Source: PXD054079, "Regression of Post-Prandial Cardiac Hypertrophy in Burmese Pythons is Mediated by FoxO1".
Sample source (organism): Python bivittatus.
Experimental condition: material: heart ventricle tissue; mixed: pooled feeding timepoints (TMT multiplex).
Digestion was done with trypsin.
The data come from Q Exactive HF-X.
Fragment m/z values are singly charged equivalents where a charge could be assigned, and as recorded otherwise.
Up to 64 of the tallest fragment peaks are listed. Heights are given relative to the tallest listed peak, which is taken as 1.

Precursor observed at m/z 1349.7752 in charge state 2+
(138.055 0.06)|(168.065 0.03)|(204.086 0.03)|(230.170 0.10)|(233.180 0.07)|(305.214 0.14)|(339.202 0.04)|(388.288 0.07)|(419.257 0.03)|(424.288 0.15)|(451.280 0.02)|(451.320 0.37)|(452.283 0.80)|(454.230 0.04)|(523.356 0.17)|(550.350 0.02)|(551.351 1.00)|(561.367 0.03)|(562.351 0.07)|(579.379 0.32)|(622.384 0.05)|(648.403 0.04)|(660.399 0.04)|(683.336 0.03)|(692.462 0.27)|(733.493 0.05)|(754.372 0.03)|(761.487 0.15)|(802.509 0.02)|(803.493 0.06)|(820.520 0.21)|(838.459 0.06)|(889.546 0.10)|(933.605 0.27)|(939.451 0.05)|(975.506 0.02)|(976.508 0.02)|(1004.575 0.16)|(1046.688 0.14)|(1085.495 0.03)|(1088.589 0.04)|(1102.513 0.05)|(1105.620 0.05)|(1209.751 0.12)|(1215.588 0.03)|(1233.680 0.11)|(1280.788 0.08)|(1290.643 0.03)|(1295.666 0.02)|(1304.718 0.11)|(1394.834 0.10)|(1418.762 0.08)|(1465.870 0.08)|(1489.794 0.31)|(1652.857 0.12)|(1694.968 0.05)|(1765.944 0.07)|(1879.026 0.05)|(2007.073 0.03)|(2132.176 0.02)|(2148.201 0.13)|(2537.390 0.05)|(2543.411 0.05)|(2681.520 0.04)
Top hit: [+304.2071]-FVPIQDTQANAYILQIQK[+304.2071], 99%
Modified residues: a TMTpro tag on the N-terminus and a TMTpro tag on K18
Error: +0.3 ppm
Bond coverage: 17 of 17
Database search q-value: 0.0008
Source protein: Uncharacterized protein LOC107326190 (LOC107326190, A0A9F5MTY0)
Location: 103-120
Measured neutral mass: 2697.536 Da
Order not fixed by the main ion series: none
Labelled peaks: 305.214 cleaved tag, 339.202 PIQ internal, 424.288 a1, 451.320 y1, 452.283 b1, 454.230 PIQD internal, 523.356 a2, 551.351 b2, 561.367 y2-H2O, 562.351 y2-NH3, 579.379 y2, 648.403 b3, 683.336 PIQDTQ internal, 692.462 y3, 733.493 a4, 761.487 b4, 802.509 y4-H2O, 803.493 y4-NH3, 820.520 y4, 889.546 b5, 933.605 y5, 1004.575 b6, 1046.688 y6, 1088.589 b7-NH3, 1105.620 b7, 1209.751 y7, 1233.680 b8, 1280.788 y8, 1304.718 b9, 1394.834 y9, 1418.762 b10, 1465.870 y10, 1489.794 b11, 1652.857 b12, 1694.968 y12, 1765.944 b13, 1879.026 b14, 2007.073 b15, 2148.201 y16